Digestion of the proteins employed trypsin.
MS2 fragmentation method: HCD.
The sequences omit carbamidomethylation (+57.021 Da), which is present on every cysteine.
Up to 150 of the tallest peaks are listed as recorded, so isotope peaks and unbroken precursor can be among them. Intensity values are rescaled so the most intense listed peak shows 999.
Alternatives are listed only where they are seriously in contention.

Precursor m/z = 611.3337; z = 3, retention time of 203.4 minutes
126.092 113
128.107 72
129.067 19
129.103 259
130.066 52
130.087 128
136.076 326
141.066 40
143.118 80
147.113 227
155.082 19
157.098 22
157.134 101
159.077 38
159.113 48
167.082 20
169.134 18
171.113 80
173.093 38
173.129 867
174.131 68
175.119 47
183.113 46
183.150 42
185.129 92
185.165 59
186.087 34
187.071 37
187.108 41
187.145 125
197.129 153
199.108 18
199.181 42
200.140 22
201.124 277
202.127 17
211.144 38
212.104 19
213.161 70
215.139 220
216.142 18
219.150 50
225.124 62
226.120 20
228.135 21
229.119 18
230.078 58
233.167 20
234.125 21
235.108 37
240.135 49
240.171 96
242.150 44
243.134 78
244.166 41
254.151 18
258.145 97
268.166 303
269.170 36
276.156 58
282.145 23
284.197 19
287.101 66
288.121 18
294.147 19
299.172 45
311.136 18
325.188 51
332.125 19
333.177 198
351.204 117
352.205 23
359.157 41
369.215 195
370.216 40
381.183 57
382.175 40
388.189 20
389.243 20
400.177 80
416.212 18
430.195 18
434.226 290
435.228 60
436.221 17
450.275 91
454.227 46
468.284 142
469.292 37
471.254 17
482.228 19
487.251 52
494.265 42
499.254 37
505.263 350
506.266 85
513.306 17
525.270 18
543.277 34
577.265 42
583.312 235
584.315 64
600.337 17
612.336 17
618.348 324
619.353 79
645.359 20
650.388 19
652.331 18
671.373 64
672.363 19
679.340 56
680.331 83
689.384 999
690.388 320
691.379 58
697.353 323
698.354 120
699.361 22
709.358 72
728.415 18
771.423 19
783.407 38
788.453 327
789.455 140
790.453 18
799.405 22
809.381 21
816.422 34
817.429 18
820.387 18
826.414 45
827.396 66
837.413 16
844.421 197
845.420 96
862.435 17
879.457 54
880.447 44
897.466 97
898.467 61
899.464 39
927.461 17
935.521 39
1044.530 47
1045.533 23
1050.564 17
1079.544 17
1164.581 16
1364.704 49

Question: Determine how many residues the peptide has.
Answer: 17 residues in total.

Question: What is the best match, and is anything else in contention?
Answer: {"[+42.0106]-TVPKTVDNFVALATGEK": "98%"}

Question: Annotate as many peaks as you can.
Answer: y1+ at 147.113, y2+ at 276.156, y3+ at 333.177, y4+ at 434.226, y5+ at 505.263, y6+ at 618.348, y7+ at 689.384, y8+ at 788.453, y9+ at 935.521, y11+ at 1164.581, y13+ at 1364.704, b2+ at 243.134, b4+ at 468.284, b8+ at 897.466, b9+ at 1044.530, y1-H2O+ at 129.103, y1-NH3+ at 130.087, y2-H2O+ at 258.145, y2-NH3++ at 130.066, y4-H2O+ at 416.212, y5-H2O+ at 487.251, y6-H2O+ at 600.337, y7-H2O+ at 671.373, y7-NH3+ at 672.363, y8-NH3+ at 771.423, b2-H2O+ at 225.124, b4-H2O+ at 450.275, b6-H2O+ at 650.388, b8-H2O+ at 879.457, b8-NH3+ at 880.447, b13-NH3++ at 691.379, a2+ at 215.139, internal TG-H2O at 141.066, internal VA-CO at 143.118, internal AT-H2O at 155.082, internal AL-CO at 157.134, internal TG at 159.077, internal VP-CO at 169.134, internal VA at 171.113, internal AT at 173.093, internal TV-CO at 173.129, internal TV-H2O at 183.113, internal AL at 185.129, internal GE at 187.071, internal VP at 197.129, internal TV at 201.124, internal DN at 230.078, internal VAL at 284.197, internal TGE at 288.121, internal ATGE at 359.157, internal TVDN at 430.195, internal TV-CO iso1 at 174.131, internal TV iso1 at 202.127, a2+ iso1 at 216.142, y4+ iso1 at 435.228, b4+ iso1 at 469.292, y5+ iso1 at 506.266, y6+ iso1 at 619.353, y7+ iso1 at 690.388, y8+ iso1 at 789.455, y8+ iso2 at 790.453, b8+ iso1 at 898.467, b8+ iso2 at 899.464, b9+ iso1 at 1045.533